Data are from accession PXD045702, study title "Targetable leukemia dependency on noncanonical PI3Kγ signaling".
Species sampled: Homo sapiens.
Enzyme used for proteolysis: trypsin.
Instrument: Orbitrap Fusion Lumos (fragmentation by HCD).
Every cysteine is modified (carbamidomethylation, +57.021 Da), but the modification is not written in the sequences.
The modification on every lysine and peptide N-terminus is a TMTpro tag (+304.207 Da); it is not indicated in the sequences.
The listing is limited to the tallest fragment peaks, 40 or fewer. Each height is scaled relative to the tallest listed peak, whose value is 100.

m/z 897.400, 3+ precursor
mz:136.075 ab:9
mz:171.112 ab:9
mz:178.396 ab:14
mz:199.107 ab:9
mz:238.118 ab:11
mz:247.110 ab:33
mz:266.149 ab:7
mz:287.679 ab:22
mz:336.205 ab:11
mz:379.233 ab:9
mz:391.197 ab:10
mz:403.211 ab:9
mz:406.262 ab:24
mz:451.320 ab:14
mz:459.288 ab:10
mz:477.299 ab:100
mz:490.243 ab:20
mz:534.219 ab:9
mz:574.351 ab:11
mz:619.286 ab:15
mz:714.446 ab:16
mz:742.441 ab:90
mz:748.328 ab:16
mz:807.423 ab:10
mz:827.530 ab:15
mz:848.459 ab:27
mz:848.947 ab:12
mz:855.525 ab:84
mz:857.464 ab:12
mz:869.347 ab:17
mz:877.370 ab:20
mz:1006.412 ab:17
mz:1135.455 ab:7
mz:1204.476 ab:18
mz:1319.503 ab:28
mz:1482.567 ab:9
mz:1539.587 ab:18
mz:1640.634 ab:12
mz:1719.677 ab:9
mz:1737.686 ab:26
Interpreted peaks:
y2+ +PM	247.110
y3+ +R	403.211
y4+ +S	490.243
y5+ +E	619.286
y6+ +E	748.328
y7+ +E	877.370
y8+ +E	1006.412
y9+ +E	1135.455
b1+ +T	406.262
b2+ +A	477.299
b3+ +P	574.351
b5+ +PA	742.441
b6+ +L	855.525
y10-H3PO4+	1204.476
y11-H3PO4+	1319.503
y12-H3PO4+	1482.567
y13-H3PO4+	1539.587
y14-H3PO4+	1640.634
y15-H3PO4+	1737.686
y15-H3PO4++	869.347
b2-H2O+	459.288
a5+	714.446
a6+	827.530
int. PT-CO	171.112
int. PT	199.107
int. APP	266.149
int. PPAL	379.233
int. PTGYD	534.219
immonium Y	136.075
What it could be: {"TAPPALPTGYDS(+79.97)EEEEESRPM": "99%"}
Modifications: phosphorylation on S12 | Chemical formula: C105[13C]7H174N25[15N]2O45PS | Protein: Bromodomain-containing protein 2 (BRD2, P25440) | Protein's organism: Homo sapiens | Observed mass: 2689.178 Da | Specificity: one end was not made by the enzyme | Order not shown by the fragments: P4-A5, P7-S12, P20-M21